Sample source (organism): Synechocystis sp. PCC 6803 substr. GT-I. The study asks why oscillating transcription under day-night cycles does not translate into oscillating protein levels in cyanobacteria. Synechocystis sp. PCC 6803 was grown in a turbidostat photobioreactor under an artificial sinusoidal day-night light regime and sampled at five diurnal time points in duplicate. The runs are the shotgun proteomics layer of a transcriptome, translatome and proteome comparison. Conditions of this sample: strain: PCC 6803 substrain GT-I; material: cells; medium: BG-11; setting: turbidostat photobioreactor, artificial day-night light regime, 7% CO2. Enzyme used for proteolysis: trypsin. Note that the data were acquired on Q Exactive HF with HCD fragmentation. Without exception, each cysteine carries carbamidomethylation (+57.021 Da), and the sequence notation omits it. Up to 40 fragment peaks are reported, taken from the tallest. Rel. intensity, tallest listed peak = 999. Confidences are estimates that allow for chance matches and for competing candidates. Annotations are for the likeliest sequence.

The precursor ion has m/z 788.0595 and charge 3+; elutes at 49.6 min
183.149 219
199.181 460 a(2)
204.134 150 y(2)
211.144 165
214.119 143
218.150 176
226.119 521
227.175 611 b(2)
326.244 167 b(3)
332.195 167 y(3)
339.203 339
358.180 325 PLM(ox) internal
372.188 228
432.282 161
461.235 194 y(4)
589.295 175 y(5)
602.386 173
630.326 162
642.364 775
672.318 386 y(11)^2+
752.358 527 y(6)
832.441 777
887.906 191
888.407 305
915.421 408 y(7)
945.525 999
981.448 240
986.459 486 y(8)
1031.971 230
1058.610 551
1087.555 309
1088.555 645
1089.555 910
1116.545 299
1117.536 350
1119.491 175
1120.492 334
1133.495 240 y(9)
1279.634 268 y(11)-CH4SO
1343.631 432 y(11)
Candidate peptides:
#1 LLVYTEQTAPLM(ox)AYYQEQGK, 99%
Modifications: oxidation on M12 | Formula: C107H164N24O34S | Calculated mass: 2361.1562 Da | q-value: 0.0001